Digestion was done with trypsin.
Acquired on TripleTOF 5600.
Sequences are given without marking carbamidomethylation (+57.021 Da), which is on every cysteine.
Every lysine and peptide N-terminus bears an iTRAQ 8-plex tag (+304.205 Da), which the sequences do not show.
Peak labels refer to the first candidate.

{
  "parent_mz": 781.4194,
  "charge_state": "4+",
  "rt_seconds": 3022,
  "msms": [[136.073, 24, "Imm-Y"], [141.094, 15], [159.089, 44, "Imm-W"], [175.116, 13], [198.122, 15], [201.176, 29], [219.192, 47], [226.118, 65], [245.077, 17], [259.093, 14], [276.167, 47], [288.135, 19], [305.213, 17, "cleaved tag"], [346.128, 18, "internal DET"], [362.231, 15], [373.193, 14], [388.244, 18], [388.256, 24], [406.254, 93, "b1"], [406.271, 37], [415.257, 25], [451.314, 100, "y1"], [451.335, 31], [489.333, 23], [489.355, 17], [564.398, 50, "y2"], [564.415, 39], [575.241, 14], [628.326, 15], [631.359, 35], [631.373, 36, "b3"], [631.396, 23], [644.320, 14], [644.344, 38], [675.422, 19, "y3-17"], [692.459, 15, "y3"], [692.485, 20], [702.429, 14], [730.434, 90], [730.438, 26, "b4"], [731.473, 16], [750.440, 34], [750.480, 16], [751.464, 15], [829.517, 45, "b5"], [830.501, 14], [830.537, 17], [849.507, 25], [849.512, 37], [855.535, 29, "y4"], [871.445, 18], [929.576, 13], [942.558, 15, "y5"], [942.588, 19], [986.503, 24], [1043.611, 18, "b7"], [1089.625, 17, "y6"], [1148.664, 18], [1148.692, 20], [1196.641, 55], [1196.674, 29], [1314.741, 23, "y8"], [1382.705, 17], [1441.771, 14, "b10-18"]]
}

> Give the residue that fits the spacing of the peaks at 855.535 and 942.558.
The step is 87.023; serine (S) has residue mass 87.032 and matches it.

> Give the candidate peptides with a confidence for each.
TPQVVVDETWFSDPQFSYQLK
Match confidence: near certain, 99%

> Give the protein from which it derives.
NAD-dependent epimerase/dehydratase domain-containing protein (Ahy_B03g067632, A0A445A7F0), residues 142 to 162.

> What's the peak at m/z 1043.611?
The peak at m/z 1043.611 comes from b7, that is, the first 7 residues (TPQVVVD), charge 1+.

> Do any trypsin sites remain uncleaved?
None present.

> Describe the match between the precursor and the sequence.
Calculation gives m/z 781.4128, hence an error of +8.4 ppm.